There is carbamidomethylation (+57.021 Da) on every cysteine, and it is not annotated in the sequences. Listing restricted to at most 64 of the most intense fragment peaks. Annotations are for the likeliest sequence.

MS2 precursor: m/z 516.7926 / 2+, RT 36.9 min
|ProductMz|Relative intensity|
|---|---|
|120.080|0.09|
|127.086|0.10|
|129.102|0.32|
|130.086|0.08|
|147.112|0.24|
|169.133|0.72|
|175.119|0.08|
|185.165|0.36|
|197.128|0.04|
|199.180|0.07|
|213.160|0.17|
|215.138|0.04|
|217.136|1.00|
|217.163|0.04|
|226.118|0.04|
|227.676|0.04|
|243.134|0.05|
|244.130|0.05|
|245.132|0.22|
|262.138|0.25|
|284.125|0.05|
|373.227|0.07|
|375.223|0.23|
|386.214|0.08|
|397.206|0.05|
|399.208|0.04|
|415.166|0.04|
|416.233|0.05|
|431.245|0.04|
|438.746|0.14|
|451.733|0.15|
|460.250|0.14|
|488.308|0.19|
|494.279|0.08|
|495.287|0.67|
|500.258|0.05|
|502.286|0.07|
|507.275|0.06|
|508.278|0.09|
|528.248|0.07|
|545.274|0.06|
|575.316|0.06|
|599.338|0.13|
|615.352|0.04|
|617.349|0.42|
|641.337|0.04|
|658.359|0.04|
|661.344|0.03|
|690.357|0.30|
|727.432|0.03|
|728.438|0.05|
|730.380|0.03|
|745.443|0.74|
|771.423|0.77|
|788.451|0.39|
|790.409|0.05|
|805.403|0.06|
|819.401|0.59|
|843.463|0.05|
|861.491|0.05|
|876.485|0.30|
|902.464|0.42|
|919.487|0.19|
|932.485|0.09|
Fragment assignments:
147.11: y1 +K
262.14: y2 +D
375.22: y3 +L
488.31: y4 +I
617.35: y5 +E
788.45: y6 +K[+43.0058]
919.49: y7 +M
460.25: y7(2+)
245.13: b2 +LM
416.23: b3 +K[+43.0058]
545.27: b4 +E
658.36: b5 +I
129.10: y1-H2O
130.09: y1-NH3
244.13: y2-H2O
599.34: y5-H2O
771.42: y6-NH3
386.21: y6-NH3(2+)
902.46: y7-NH3
451.73: y7-NH3(2+)
399.21: b3-NH3
528.25: b4-NH3
641.34: b5-NH3
217.14: a2
508.28: precursor-NH3(2+)
215.14: internal EI-CO
243.13: internal EI
Peptide call: LMK[+43.0058]EILDK, probable
Theoretical neutral mass: 1031.5685 Da
Residues the ladder does not order: none

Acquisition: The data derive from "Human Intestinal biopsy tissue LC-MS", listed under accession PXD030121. The sample was taken from Homo sapiens. The digestion used trypsin. MS instrument: Orbitrap Exploris 480 | fragmentation: HCD.